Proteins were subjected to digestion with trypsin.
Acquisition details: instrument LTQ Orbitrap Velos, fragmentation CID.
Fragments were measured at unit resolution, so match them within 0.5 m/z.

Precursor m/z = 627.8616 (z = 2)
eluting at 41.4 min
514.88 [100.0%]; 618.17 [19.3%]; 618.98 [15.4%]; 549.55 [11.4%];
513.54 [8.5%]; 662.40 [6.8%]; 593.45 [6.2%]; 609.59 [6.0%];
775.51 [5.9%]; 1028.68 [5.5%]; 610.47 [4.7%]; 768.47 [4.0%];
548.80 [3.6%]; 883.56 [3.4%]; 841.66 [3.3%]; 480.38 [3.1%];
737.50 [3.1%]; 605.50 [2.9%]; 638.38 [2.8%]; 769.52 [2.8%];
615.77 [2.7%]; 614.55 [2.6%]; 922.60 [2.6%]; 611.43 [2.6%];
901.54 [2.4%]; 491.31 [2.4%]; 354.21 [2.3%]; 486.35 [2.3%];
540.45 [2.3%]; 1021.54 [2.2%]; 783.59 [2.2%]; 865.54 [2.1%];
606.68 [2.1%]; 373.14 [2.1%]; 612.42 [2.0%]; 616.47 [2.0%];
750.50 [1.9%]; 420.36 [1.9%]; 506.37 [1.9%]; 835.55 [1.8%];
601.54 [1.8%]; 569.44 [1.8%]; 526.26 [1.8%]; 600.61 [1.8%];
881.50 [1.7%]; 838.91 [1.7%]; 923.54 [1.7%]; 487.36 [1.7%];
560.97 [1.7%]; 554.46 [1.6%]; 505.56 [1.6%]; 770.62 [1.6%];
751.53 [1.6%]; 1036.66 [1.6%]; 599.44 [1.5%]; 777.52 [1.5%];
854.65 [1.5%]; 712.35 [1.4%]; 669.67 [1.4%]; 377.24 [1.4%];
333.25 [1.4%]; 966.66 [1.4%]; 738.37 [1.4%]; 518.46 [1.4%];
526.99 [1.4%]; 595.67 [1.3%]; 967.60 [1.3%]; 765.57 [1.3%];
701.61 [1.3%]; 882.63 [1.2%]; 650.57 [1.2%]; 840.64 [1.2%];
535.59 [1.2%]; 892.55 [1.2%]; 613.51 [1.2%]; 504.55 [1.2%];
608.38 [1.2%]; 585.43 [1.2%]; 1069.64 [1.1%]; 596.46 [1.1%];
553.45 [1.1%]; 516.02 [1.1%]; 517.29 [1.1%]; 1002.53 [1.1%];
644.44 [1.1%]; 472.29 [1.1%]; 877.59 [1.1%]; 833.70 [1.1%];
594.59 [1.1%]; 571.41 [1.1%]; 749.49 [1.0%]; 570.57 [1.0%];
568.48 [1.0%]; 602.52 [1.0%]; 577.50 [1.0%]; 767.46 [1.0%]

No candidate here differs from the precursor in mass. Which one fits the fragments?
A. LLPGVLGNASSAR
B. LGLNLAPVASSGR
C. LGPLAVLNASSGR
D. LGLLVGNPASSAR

Pick A, LLPGVLGNASSAR.

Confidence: 0.99
Identified fragments: 491.31 = y5, 605.50 = y6, 662.40 = y7, 775.51 = y8, 1028.68 = y11, 514.88 = y11^2+, 480.38 = b5, 593.45 = b6, 922.60 = b10, 594.59 = b6 isotope, 923.54 = b10 isotope